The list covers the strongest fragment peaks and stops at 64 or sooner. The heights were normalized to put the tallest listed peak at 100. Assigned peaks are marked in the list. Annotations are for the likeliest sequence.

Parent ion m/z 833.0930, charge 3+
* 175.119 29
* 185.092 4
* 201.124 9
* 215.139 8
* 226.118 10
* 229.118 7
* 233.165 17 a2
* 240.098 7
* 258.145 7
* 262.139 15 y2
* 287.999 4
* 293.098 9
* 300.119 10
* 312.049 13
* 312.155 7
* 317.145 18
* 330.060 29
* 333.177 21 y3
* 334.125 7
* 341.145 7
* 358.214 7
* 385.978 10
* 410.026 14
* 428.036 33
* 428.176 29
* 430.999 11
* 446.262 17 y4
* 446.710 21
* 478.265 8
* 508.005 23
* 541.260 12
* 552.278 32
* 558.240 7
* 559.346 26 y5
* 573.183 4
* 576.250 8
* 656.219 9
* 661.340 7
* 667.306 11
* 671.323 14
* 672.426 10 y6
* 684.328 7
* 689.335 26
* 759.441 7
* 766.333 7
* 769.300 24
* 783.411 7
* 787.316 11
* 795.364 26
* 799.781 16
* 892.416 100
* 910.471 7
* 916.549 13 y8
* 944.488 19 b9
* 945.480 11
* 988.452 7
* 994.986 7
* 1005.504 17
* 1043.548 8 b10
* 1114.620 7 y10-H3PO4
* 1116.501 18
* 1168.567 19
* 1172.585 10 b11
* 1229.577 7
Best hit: FINKPDTGAVELES(+79.97)PFILLADK [0.90]
Theoretical neutral mass: 2496.2553 Da | Mass error: +0.7 ppm | Intensity explained: 18% | Cleavages seen: 9 of 21 | Cleavage: one end was not made by the enzyme

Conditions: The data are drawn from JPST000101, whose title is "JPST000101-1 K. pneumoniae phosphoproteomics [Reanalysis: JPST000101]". Organism(s): Klebsiella pneumoniae. Sample conditions: extract: phosphopeptide enrichment. Cleavage enzyme: trypsin. These spectra were measured on TripleTOF 5600.